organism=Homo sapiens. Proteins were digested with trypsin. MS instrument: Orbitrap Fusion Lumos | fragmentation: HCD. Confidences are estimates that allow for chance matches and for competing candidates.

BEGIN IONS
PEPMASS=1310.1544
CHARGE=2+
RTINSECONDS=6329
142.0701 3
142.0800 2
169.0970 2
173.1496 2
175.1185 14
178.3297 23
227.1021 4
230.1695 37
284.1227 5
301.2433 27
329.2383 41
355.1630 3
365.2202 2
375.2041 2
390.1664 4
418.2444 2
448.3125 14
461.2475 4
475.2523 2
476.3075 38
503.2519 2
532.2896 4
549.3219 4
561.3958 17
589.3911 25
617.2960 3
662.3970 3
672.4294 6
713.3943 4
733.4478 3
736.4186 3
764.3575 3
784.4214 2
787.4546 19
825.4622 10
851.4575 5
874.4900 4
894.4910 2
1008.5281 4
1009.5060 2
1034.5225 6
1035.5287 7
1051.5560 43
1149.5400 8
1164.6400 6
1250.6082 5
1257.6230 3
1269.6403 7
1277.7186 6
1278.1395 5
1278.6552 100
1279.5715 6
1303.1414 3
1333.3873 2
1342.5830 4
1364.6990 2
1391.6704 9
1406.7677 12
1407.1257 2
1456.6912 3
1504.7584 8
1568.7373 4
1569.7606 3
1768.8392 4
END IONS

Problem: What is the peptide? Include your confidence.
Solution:
1. (tmt)-VFIM(ox)DSC(cam)DELIPEYLNFIR [high, 99%]

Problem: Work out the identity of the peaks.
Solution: 175.1185 y1; 662.3970 y5; 825.4622 y6; 1051.5560 y8; 1164.6400 y9; 1277.7186 y10; 1406.7677 y11; 1768.8392 y14; 329.2383 b1; 476.3075 b2; 589.3911 b3; 736.4186 b4; 851.4575 b5; 1342.5830 b9; 1568.7373 b11; 418.2444 y3-NH3; 532.2896 y4-NH3; 1034.5225 y8-NH3; 1504.7584 y12-NH3; 672.4294 b4-CH4SO; 787.4546 b5-CH4SO; 874.4900 b6-CH4SO; 1149.5400 b8-CH4SO; 1391.6704 b10-CH4SO; 301.2433 a1; 448.3125 a2; 561.3958 a3; 227.1021 int(PE); 375.2041 int(LNF); 390.1664 int(PEY); 503.2519 int(IPEY); 617.2960 int(PEYLN); 764.3575 int(PEYLNF); 230.1695 intact tag; 1035.5287 y8-NH3 isotope

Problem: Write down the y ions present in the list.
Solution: y1, y5, y6, y8, y9, y10, y11 and y14.

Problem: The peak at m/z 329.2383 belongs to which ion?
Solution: That's b1 at m/z 329.2383, in other words the first residue (V), charge 1+.

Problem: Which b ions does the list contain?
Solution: b1, b2, b3, b4, b5, b9 and b11.

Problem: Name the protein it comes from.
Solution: Heat shock protein HSP 90-beta (HSP90AB1, P08238), residues 360 to 378.